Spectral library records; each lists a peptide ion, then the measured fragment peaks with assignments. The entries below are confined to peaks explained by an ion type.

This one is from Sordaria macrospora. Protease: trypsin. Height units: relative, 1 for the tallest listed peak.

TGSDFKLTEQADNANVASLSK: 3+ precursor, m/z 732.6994
158.092 : 0.050 [NA-28 internal] | 159.077 : 0.705 [b2] | 186.088 : 0.065 [NA internal] | 187.070 : 0.062 [AD internal] | 200.102 : 0.286 [QA internal] | 214.117 : 0.071 [NV internal] | 216.134 : 0.082 [y2-18] | 230.077 : 0.105 [DN internal] |
231.097 : 0.054 [TE internal] | 234.145 : 0.489 [y2] | 240.097 : 0.128 [EQ-18 internal] | 246.109 : 0.179 [b3] | 258.109 : 0.076 [EQ internal] | 258.143 : 0.057 [VAS internal] | 276.171 : 0.095 [FK internal] | 343.124 : 0.089 [b4-18] |
347.228 : 0.142 [y3] | 361.135 : 0.243 [b4] | 434.261 : 0.504 [y4] | 480.208 : 0.071 [a5] | 490.188 : 0.064 [b5-18] | 505.299 : 1.000 [y5] | 508.202 : 0.126 [b5] | 604.366 : 0.444 [y6] |
636.298 : 0.115 [b6] | 704.327 : 0.069 [b13^2] | 718.409 : 0.861 [y7] | 739.833 : 0.074 [b14^2] | 749.375 : 0.273 [b7] | 789.445 : 0.694 [y8] | 832.410 : 0.128 [b8-18] | 850.422 : 0.305 [b8] |
903.486 : 0.708 [y9] | 961.456 : 0.154 [b9-18] | 979.477 : 0.431 [b9] | 1000.492 : 0.068 [y10-18] | 1001.491 : 0.153 [y10-17] | 1018.518 : 0.799 [y10] | 1019.502 : 0.110 [y19^2] | 1071.525 : 0.145 [y11-18] |
1089.548 : 0.634 [y11] | 1107.532 : 0.088 [b10] | 1200.582 : 0.100 [y12-17] | 1293.591 : 0.076 [b12]
Reliability: almost certain, 99%

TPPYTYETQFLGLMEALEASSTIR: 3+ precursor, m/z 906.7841
233.096 : 0.024 [ME-28 internal] | 243.132 : 0.043 [LE internal] | 261.091 : 0.225 [ME internal] | 288.203 : 0.073 [y2] | 314.169 : 0.047 [EAL internal] | 318.182 : 0.048 [FLG internal] | 332.126 : 0.130 [MEA internal] | 358.176 : 0.022 [PPY internal] |
374.172 : 0.025 [LME internal] | 389.250 : 0.126 [y3] | 459.221 : 0.070 [b4] | 476.281 : 0.456 [y4] | 563.314 : 0.562 [y5] | 616.335 : 0.025 [y6-18] | 634.352 : 0.795 [y6] | 705.323 : 0.038 [b6-18] |
723.330 : 0.061 [b6] | 745.379 : 0.087 [y7-18] | 751.329 : 0.088 [PPYTYE internal] | 763.394 : 0.963 [y7] | 834.359 : 0.027 [b7-18] | 852.379 : 0.206 [b7] | 858.455 : 0.054 [y8-18] | 876.477 : 0.842 [y8] |
935.411 : 0.051 [b8-18] | 947.514 : 0.633 [y9] | 953.435 : 0.059 [b8] | 1058.538 : 0.065 [y10-18] | 1063.464 : 0.161 [b9-18] | 1076.557 : 0.671 [y10] | 1081.481 : 0.483 [b9] | 1200.557 : 0.026 [a10] |
1207.593 : 0.551 [y11] | 1211.530 : 0.061 [b10-17] | 1228.545 : 0.711 [b10] | 1320.667 : 0.037 [y12] | 1323.616 : 0.063 [b11-18] | 1341.643 : 0.432 [b11] | 1377.700 : 0.337 [y13] | 1380.637 : 0.248 [b12-18] |
1398.658 : 1.000 [b12] | 1511.756 : 0.141 [b13]
Reliability: almost certain, 99%

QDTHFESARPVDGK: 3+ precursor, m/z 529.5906
110.069 : 0.274 [imm(H)] | 120.081 : 0.120 [imm(F)] | 129.102 : 0.492 [y1-18] | 130.086 : 0.158 [y1-17] | 147.113 : 0.139 [y1] | 186.123 : 0.149 [y2-18] | 187.108 : 0.110 [y2-17] | 204.134 : 1.000 [y2] |
211.119 : 0.048 [TH-28 internal] | 226.082 : 0.135 [b2-18] | 227.067 : 0.047 [b2-17] | 239.114 : 0.174 [TH internal] | 244.093 : 0.075 [b2] | 285.135 : 0.054 [HF internal] | 312.155 : 0.067 [PVD internal] | 319.162 : 0.029 [y3] |
327.130 : 0.045 [b3-18] | 386.183 : 0.043 [THF internal] | 415.229 : 0.042 [y8^2] | 464.189 : 0.094 [b4-18] | 465.174 : 0.235 [b4-17] | 479.751 : 0.032 [y9^2] | 515.288 : 0.078 [y5] | 523.915 : 0.029 [precursor-17^3] |
553.286 : 0.116 [y10^2] | 612.237 : 0.083 [b5-17] | 621.818 : 0.089 [y11^2] | 683.806 : 0.164 [b12-17^2] | 711.821 : 0.041 [b13-18^2] | 712.313 : 0.084 [b13-17^2] | 741.282 : 0.080 [b6-17] | 829.452 : 0.138 [y8] |
958.497 : 0.156 [y9] | 1055.455 : 0.034 [b9-17] | 1105.558 : 0.131 [y10]
Reliability: almost certain, 99%